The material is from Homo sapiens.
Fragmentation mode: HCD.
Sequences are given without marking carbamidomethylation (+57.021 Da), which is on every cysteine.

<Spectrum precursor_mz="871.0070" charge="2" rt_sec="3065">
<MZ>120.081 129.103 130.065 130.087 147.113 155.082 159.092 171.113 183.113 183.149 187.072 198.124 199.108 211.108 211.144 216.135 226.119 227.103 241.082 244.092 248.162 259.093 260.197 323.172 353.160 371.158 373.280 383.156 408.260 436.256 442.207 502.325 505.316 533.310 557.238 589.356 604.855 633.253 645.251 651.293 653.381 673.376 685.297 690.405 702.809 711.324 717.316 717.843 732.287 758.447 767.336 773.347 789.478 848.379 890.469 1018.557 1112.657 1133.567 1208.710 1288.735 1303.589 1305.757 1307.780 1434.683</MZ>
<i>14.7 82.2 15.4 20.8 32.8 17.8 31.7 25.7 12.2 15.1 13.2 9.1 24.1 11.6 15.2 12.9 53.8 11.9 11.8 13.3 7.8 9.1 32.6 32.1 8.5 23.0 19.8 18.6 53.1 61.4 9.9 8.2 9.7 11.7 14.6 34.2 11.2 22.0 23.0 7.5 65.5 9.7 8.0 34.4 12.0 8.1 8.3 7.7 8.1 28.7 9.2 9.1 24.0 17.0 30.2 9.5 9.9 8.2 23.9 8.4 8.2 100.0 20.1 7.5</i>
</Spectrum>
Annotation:
147.113: y1 +K
260.197: y2 +I
1208.710: y11
604.855: y11++
1305.757: y12 +P
653.381: y12++
758.447: y14++ +PL
155.082: b2 +PG
226.119: b3 +A
323.172: b4 +P
436.256: b5 +L
533.310: b6 +P
129.103: y1-H2O
130.087: y1-NH3
1288.735: y12-NH3
198.124: a3
408.260: a5
505.316: a6
First choice: PGAPLPPPKEVINGNIK [90%]
Precursor mass error: +3.5 ppm; Intensity explained: 49%; Backbone bonds with an ion: 7 of 16; Protein match: Eukaryotic translation initiation factor 3 subunit G (EIF3G, O75821); Observed mass: 1739.999 Da